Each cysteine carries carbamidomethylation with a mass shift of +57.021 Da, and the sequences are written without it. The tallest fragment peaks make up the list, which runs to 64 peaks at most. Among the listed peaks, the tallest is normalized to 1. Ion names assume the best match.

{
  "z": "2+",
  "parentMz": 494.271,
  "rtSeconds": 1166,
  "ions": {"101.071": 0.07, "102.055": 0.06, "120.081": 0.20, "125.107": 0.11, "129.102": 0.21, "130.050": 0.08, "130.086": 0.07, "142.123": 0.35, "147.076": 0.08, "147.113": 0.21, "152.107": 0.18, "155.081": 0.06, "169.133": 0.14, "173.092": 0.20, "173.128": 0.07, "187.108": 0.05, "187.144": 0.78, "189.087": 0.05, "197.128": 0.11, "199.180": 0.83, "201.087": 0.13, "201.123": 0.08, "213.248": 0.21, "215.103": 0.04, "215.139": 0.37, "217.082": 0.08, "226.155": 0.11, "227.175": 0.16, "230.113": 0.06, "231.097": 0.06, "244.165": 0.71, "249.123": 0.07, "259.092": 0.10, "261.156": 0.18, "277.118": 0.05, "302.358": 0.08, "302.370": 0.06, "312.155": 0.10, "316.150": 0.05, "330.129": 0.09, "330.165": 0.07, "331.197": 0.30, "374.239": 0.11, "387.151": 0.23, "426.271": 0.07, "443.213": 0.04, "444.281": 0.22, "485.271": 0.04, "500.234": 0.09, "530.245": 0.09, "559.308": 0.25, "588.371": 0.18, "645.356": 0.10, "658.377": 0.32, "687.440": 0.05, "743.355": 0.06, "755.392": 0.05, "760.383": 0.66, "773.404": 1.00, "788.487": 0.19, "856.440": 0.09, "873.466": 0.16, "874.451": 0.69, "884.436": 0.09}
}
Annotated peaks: 147.113 y1; 244.165 y2; 444.281 y4; 559.308 y5; 874.451 y8; 201.123 b2; 316.150 b3; 129.102 y1-H2O; 130.086 y1-NH3; 226.155 y2-H2O; 426.271 y4-H2O; 856.440 y8-H2O; 173.128 a2; 485.271 precursor-H2O^2+
Match: LSDLDSIPK
Conf.: confident
Elemental formula: C43H74N10O16 | Calculated monoisotopic mass: 986.5284 Da | Cleavages seen: 7 of 8 | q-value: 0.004 | From protein: SidH (Q6RCQ4) | Protein's organism: Legionella pneumophila | Measured neutral mass: 986.527 Da | Residues the ladder does not order: S6-I7

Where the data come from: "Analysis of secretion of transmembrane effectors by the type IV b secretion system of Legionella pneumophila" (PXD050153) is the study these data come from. The biological source of the sample is Legionella pneumophila. The study asks how transmembrane-domain effectors of Legionella pneumophila are secreted by the type IVb (Dot/Icm) secretion system. Bacterial crude membranes were separated on a sucrose density gradient into 12 fractions, and fractions were analysed by in-gel digestion and LC-MS/MS to profile effector localisation. Some inner membrane samples were urea-extracted before analysis. The digesting enzyme was trypsin. The peptide ions were fragmented by HCD; the mass spectrometer was Q Exactive.